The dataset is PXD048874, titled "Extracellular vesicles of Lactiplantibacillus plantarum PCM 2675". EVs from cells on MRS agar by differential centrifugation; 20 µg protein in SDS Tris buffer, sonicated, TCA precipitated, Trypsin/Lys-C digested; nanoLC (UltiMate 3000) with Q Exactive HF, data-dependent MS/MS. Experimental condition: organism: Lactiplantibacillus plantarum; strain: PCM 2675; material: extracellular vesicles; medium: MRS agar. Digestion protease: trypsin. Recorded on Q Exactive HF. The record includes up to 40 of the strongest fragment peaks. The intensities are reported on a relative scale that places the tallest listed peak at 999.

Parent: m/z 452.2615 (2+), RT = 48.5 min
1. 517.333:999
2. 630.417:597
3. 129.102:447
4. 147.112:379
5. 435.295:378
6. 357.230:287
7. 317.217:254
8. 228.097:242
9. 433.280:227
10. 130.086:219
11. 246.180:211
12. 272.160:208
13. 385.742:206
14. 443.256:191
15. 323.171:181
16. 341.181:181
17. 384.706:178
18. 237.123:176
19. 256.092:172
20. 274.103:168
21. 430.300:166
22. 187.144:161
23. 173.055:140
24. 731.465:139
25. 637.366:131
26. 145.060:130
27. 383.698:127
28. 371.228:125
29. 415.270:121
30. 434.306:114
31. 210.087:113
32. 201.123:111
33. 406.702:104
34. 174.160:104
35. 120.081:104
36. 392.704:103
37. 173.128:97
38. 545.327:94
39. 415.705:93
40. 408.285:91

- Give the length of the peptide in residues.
  Length: 9 residues.

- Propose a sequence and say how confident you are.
  DGTLSIAVK
Certainty: 99%

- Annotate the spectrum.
  129.102 (y1-H2O), 130.086 (y1-NH3), 145.060 (a2), 147.112 (y1), 173.055 (b2), 173.128 (int LS-CO), 201.123 (int LS), 246.180 (y2), 256.092 (b3-H2O), 272.160 (int GTL), 274.103 (b3), 317.217 (y3), 357.230 (y7-H2O 2+), 371.228 (int SIAV), 385.742 (y8-H2O 2+), 430.300 (y4), 443.256 (precursor-H2O 2+), 517.333 (y5), 630.417 (y6), 731.465 (y7)

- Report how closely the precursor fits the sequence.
  Computed m/z 452.2609, giving +1.3 ppm error.

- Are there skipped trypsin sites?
  None.

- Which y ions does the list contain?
  y1, y2, y3, y4, y5, y6 and y7.

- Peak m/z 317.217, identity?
  Peak at m/z 317.217, assigned y3: the last 3 residues (AVK), charge 1+.